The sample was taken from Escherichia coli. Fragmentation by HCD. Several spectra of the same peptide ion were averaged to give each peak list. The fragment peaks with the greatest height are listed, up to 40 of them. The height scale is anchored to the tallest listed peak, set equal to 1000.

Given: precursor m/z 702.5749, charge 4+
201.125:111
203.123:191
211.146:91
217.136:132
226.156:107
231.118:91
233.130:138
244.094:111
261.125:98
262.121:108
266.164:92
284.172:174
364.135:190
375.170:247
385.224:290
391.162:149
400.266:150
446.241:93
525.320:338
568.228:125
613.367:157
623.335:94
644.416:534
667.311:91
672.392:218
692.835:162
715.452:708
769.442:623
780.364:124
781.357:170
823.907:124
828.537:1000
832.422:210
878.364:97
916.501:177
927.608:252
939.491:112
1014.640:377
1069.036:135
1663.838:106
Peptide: YCMVACPYNVPKYDYNNPFGALHK
Conf.: very likely
Also possible: none
Modified residues: none
Chemical formula: C129H183N31O34S3
Share of listed intensity explained: 38%
Cleavages seen: 7 of 23
Taxon: Escherichia coli
Labelled peaks:
y(2)-H2O	266.16
y(2)	284.17
internal-CPY	364.14
internal-PYN	375.17
y(7)++	385.22
y(5)	525.32
b(5)	568.23
internal-PFGALH	623.34
internal-PKYDY	667.31
y(6)	672.39
y(7)	769.44
internal-PKYDYN	781.36
y(14)-NH3++	823.91
y(14)++	832.42
y(18)++	1069.04
y(14)	1663.84